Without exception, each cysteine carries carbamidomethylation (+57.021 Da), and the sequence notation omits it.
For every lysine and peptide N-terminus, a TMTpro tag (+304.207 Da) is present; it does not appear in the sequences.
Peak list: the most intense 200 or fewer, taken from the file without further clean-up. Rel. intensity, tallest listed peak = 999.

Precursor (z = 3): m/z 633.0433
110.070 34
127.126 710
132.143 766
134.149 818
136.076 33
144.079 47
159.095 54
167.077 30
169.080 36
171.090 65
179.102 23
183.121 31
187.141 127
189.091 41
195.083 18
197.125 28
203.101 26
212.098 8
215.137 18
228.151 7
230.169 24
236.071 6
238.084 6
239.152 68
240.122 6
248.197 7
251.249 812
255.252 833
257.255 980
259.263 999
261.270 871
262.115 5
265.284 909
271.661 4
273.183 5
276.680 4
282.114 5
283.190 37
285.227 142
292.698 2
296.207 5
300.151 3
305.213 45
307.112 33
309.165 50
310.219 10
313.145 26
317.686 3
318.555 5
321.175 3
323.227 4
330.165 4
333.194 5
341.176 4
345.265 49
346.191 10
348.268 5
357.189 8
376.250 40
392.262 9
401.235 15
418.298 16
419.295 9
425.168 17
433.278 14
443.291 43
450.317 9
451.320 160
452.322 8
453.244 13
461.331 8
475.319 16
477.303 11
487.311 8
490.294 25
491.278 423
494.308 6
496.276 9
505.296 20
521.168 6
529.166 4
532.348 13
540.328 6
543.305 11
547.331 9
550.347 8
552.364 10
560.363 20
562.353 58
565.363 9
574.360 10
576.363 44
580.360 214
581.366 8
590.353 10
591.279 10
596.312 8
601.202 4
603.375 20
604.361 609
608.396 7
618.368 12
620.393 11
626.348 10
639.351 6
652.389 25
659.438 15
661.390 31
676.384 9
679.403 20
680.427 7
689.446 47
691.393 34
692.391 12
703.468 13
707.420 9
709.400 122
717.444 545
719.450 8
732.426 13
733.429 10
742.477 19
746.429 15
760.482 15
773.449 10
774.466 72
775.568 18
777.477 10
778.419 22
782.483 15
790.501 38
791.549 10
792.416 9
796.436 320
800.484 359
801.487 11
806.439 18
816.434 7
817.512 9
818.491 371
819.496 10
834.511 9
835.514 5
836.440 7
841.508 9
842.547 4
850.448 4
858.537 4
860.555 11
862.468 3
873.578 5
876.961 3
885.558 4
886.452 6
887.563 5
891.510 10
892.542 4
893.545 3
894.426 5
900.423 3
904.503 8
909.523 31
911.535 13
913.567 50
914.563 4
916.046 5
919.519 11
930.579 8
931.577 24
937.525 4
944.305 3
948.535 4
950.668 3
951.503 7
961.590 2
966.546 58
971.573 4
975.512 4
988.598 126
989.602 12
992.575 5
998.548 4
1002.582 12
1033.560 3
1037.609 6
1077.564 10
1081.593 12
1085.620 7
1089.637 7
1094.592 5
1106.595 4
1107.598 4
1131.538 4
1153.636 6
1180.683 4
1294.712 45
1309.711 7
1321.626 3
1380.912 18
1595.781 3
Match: ADLLTLGLSEEK
ID confidence: 99%
PTMs: only the fixed ones
Calculated monoisotopic mass: 1896.1065 Da
Bond coverage: 11 of 11
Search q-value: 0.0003
Fragment annotation:
m/z 451.320: y1+
m/z 580.360: y2+
m/z 709.400: y3+
m/z 796.436: y4+
m/z 909.523: y5+
m/z 966.546: y6+
m/z 1180.683: y8+
m/z 376.250: b1+
m/z 491.278: b2+
m/z 604.361: b3+
m/z 717.444: b4+
m/z 818.491: b5+
m/z 931.577: b6+
m/z 988.598: b7+
m/z 562.353: y2-H2O+
m/z 691.393: y3-H2O+
m/z 778.419: y4-H2O+
m/z 891.510: y5-H2O+
m/z 948.535: y6-H2O+
m/z 800.484: b5-H2O+
m/z 913.567: b6-H2O+
m/z 576.363: a3+
m/z 689.446: a4+
m/z 790.501: a5+
m/z 330.165: int(LSE)
m/z 305.213: tag ion
m/z 127.126: tag reporter
m/z 132.143: tag reporter
m/z 134.149: tag reporter
m/z 452.322: y1+ 13C
m/z 581.366: y2+ 13C
m/z 692.391: y3-H2O+ 13C
m/z 801.487: b5-H2O+ 13C
m/z 819.496: b5+ 13C
m/z 914.563: b6-H2O+ 13C
m/z 989.602: b7+ 13C

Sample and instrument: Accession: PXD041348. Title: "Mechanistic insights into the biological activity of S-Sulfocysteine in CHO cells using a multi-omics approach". The analysed material came from Cricetulus griseus. The protease used was trypsin. The spectra were recorded on timsTOF Pro.